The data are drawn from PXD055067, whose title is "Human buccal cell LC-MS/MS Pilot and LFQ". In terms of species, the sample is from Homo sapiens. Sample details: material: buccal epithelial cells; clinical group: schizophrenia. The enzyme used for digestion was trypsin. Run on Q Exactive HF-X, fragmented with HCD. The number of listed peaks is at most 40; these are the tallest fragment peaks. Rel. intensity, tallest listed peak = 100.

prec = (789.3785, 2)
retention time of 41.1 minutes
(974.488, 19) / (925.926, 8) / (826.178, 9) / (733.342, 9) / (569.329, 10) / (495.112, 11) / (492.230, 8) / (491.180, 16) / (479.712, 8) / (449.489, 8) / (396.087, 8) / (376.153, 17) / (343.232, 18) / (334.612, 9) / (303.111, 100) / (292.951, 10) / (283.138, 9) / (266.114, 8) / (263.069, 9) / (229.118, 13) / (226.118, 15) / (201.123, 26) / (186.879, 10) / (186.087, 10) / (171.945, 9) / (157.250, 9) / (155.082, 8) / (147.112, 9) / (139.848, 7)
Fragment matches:
- 147.11: y1
- 343.23: y3
- 569.33: y5
- 974.49: y8
- 229.12: b2
- 376.15: b3
- 491.18: b4
- 201.12: a2
Putative peptide: DIM[+15.9949]DLYNQPEPVK 99%
PTMs: oxidation on M3; Chemical formula: C69H108N16O24S; Error: -1.2 ppm; Intensity explained: 31%; Backbone bonds with an ion: 7 of 12; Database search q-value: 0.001; Measured neutral mass: 1576.742 Da; Order not shown by the fragments: D1-I2, Y6-Q8, P9-E10, P11-V12